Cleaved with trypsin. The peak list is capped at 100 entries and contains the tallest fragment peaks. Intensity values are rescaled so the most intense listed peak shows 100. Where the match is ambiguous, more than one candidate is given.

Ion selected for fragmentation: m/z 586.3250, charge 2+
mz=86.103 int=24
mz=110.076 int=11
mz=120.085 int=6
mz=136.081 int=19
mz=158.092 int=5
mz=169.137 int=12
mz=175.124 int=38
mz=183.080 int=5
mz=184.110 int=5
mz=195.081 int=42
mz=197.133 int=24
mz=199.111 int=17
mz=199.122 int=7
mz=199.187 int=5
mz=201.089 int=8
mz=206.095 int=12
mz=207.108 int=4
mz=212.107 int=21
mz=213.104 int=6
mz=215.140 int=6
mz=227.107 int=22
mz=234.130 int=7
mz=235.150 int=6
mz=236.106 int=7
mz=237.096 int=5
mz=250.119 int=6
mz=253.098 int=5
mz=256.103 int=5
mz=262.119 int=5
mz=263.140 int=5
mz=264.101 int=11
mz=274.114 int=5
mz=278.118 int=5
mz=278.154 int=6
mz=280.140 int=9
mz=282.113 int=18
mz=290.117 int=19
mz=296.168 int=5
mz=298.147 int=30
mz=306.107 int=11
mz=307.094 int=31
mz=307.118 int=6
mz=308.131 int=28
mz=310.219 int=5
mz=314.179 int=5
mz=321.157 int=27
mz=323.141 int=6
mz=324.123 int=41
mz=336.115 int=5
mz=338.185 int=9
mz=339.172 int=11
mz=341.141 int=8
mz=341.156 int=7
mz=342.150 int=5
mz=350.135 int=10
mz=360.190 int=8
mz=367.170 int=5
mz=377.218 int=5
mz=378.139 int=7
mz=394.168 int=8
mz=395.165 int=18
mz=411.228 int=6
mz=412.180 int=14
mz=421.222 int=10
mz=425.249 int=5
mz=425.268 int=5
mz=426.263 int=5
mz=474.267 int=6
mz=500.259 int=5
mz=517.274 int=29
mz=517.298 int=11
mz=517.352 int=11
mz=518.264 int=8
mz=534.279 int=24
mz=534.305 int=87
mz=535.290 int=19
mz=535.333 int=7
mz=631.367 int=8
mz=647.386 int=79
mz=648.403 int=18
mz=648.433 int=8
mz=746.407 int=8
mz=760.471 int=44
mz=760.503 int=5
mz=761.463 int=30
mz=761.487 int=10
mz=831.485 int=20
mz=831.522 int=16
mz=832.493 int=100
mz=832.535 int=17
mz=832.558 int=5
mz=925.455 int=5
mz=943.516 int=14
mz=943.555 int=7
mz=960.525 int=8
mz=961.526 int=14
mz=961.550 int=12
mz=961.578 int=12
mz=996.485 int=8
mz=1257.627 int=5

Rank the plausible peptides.
NPEAILPVYR
Reliability: secure, 99%

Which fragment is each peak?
{"158.092": "y1-NH3", "175.124": "y1", "184.110": "a2", "195.081": "b2-NH3", "212.107": "b2", "321.157": "y2-NH3", "323.141": "b3-H2O", "324.123": "b3-NH3", "338.185": "y2", "341.141": "b3", "360.190": "internal PVY", "394.168": "b4-H2O", "395.165": "b4-NH3", "411.228": "internal PEAI", "412.180": "b4", "517.274": "y4-NH3", "534.305": "y4", "647.386": "y5", "760.471": "y6", "761.463": "y6 13C", "761.487": "y6 13C", "831.522": "y7", "832.535": "y7 13C", "943.516": "y8-NH3", "960.525": "y8"}